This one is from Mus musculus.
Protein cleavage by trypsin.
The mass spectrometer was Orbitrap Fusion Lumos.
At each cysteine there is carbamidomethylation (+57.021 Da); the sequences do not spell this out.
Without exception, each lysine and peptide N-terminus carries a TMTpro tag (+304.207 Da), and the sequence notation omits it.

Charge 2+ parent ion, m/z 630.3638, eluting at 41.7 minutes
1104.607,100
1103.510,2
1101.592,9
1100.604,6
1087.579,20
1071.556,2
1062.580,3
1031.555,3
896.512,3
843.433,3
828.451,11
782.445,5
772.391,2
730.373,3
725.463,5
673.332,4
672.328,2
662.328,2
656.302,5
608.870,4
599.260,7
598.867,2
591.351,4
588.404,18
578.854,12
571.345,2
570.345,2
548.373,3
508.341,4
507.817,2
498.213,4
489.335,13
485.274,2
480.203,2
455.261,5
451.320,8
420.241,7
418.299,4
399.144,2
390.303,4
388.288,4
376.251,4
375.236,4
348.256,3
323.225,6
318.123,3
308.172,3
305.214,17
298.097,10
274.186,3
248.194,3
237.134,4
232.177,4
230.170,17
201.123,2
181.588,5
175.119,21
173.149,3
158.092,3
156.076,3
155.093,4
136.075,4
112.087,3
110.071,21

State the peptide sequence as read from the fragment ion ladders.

Given a precursor m/z of 630.3638 and a charge of 2+, the neutral mass equals 1258.713 Da.

y ladder as read from the C-terminus, with water plus a proton (19.018) as the base:
y1 175.119: +156.101 = R
y2 274.186: +99.067 = V
y3 375.236: +101.050 = T
y5 672.328: +297.092 = possibly C(+57.02) + H (order not shown)
From: last y ion; to: whole peptide (MH+); difference: 587.39 = a stretch that the mass alone does not identify

b series, read from the N-terminus, beginning at a proton (1.007):
b1 418.299: +417.292 = L/I with the terminal +304.21
b2 489.335: +71.036 = A
b3 588.404: +99.069 = V
b4 725.463: +137.059 = H

Given the precursor mass, the b ion at 725.463 and the y ion at 375.236 break bonds that are 160.03 apart: C(+57.02)

The match is the peptide IAVHCTVR. Its calculated mass is 1258.714 Da. These steps cannot tell L from I.

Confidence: very strong, 99%
Assignments:
110.071 → Imm-H
175.119 → y_1
588.404 → b_3
305.214 → whole tag
489.335 → b_2
725.463 → b_4
418.299 → b_1
390.303 → a_1
498.213 → int VHCT
375.236 → y_3
158.092 → y_1-NH3
308.172 → int AVH
112.087 → Imm-R-NH3
274.186 → y_2
399.144 → int HCT
672.328 → y_5